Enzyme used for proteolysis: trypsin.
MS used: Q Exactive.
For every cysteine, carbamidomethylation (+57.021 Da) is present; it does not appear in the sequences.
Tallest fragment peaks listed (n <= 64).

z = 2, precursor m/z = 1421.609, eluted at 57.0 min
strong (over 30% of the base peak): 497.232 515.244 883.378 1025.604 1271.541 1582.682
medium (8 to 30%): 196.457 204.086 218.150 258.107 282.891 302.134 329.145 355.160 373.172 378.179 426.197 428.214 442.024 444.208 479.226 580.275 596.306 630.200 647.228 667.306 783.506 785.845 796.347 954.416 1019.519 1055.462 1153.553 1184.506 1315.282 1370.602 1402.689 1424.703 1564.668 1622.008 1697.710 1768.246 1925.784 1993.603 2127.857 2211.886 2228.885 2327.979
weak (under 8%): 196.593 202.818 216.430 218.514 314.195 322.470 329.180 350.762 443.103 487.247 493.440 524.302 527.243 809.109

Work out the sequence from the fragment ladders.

The precursor sits at m/z 1421.609 with charge 2+, so the neutral mass is 2841.203 Da.

Start at 19.018 (water plus a proton) and follow the y series from the C-terminus:
y2 218.150: +199.132 = possibly A + K
y3 378.179: +160.029 = C(+57.02)
y4 479.226: +101.047 = T
y5 580.275: +101.049 = T
y6 667.306: +87.031 = S
y7 796.347: +129.041 = E
y8 883.378: +87.031 = S
y9 954.416: +71.038 = A
y10 1055.462: +101.046 = T
y11 1184.506: +129.044 = E
y12 1271.541: +87.035 = S
y13 1370.602: +99.061 = V
y15 1582.682: +212.080 = possibly D + P
y16 1697.710: +115.028 = D
y18 1925.784: +228.074 = possibly M + P, or N + N
y20 2127.857: +202.073 = possibly A + M, or D + S
y21 2228.885: +101.028 = T
From the last y ion up to MH+: 613.33 = an unassigned stretch

b series, N-terminal residue first, counted from a proton (1.007):
b ion 302.134: +301.127 = an unassigned stretch
b ion 373.172: +71.038 = A
b ion 444.208: +71.036 = A
b ion 515.244: +71.036 = A

Joining the ladders at b 515.244 and y 2228.885: 99.09 = V

Combined: (301.127 Da)AAAVT(202.073 Da)(228.074 Da)D(212.080 Da)VSETASESTTC(199.132 Da). These steps give only the mass of each gap.

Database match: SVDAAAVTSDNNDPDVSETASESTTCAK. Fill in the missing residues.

SVD accounts for the 301.127 gap (calc. 301.127).
SD accounts for the 202.073 gap (calc. 202.059).
NN accounts for the 228.074 gap (calc. 228.086).
PD accounts for the 212.080 gap (calc. 212.080).
AK accounts for the 199.132 gap (calc. 199.132).
The peptide's calculated mass is 2841.209 Da.

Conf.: almost certain, 99%
Matched peaks:
1582.682 → y15
1271.541 → y12
497.232 → b6-H2O
883.378 → y8
515.244 → b6
2228.885 → y21
667.306 → y6
1370.602 → y13
426.197 → b5-H2O
1697.710 → y16
954.416 → y9
580.275 → y5
1055.462 → y10
2127.857 → y20
479.226 → y4
796.347 → y7
329.145 → internal DAAA
1184.506 → y11
378.179 → y3
355.160 → b4-H2O
258.107 → internal DAA
1925.784 → y18
218.150 → y2
2211.886 → y21-NH3
596.306 → b7-H2O
302.134 → b3
1564.668 → y15-H2O
2327.979 → y22
373.172 → b4
444.208 → b5
487.247 → a6